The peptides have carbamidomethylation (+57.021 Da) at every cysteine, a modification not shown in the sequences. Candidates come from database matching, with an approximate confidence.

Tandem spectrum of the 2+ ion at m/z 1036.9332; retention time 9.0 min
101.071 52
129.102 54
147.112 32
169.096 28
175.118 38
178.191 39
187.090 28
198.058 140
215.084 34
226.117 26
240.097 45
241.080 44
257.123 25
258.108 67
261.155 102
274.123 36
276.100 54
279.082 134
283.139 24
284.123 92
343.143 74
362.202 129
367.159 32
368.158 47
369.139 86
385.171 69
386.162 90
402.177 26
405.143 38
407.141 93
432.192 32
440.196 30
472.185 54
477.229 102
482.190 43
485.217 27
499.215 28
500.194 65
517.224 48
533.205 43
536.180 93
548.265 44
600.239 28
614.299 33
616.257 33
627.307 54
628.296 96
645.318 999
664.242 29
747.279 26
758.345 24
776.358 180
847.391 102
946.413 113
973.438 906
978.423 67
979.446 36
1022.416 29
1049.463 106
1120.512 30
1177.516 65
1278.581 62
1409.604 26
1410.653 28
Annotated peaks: 101.07 immonium Q, 129.10 y1-H2O, 147.11 y1, 169.10 int(PA), 215.08 b2-CH4SO, 240.10 int(QE-H2O), 258.11 int(QE), 261.16 y2, 274.12 int(AAM), 279.08 b2, 284.12 int(PAD), 343.14 b3-CH4SO, 362.20 y3, 385.17 int(PADT), 407.14 b3, 472.19 b4-CH4SO, 477.23 y4, 499.22 int(PADTN), 536.18 b4, 548.27 y5, 600.24 b5-CH4SO, 627.31 y6-H2O, 628.30 y6-NH3, 645.32 y6, 664.24 b5, 758.35 y7-H2O, 776.36 y7, 847.39 y8, 978.42 y9, 1049.46 y10, 1120.51 y11, 1177.52 y12, 1278.58 y13, 1409.60 y14
Shortlist:
#1 M[Oxidation]MQEQMTGAAMAMPADTNK, probability 0.50
#2 MM[Oxidation]QEQMTGAAMAMPADTNK, probability 0.45
Precursor neutral mass: 2071.852 Da

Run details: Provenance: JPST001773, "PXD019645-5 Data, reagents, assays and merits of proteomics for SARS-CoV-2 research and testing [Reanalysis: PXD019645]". The peptides come from proteins digested with trypsin. MS used: Orbitrap Fusion Lumos.